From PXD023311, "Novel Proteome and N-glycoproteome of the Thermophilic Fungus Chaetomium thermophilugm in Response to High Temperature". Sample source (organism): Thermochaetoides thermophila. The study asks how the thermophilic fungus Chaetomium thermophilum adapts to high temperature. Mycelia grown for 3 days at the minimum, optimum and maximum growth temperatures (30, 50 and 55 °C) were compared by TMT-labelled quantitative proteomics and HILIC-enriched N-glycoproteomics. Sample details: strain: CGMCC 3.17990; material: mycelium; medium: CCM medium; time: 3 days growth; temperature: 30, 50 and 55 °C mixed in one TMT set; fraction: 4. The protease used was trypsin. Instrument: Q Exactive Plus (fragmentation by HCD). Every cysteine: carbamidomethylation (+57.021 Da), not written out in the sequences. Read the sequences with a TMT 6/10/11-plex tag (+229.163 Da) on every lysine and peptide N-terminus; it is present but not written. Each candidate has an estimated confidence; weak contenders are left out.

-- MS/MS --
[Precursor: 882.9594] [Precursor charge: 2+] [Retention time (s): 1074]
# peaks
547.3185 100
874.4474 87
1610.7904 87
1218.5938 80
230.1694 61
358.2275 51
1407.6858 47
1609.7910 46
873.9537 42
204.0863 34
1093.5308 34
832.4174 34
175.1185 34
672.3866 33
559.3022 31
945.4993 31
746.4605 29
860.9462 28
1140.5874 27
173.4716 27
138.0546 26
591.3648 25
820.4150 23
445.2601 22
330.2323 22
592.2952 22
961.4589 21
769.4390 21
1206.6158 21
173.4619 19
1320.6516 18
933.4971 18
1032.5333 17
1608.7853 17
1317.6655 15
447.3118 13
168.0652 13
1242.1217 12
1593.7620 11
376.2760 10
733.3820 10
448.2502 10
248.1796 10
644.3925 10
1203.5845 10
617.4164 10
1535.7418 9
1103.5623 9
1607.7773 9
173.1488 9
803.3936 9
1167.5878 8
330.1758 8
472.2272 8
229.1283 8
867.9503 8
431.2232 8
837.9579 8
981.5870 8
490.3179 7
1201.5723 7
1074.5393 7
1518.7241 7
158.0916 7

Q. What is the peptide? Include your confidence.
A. QSNLCLSADVTTAR
Estimated probability: 0.99

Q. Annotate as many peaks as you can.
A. {"y1": 175.12, "y4": 448.25, "y5": 547.32, "y7": 733.38, "y8": 820.42, "y9": 933.50, "y10": 1093.53, "y11": 1206.62, "y12": 1320.65, "y13": 1407.69, "b1": 358.23, "b2": 445.26, "b3": 559.30, "b4": 672.39, "b5": 832.42, "b6": 945.50, "b7": 1032.53, "b8": 1103.56, "b9": 1218.59, "b10": 1317.67, "y1-17": 158.09, "y2-17": 229.13, "y3-17": 330.18, "y4-17": 431.22, "y8-17": 803.39, "b9-17": 1201.57, "a1": 330.23, "a4": 644.39, "prec-18(2+)": 873.95, "prec-17(2+)": 874.45, "whole tag": 230.17}

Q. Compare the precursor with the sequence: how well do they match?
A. The m/z calculates to 882.9592, so the error is +0.2 ppm.

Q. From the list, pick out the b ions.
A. b1, b2, b3, b4, b5, b6, b7, b8, b9 and b10.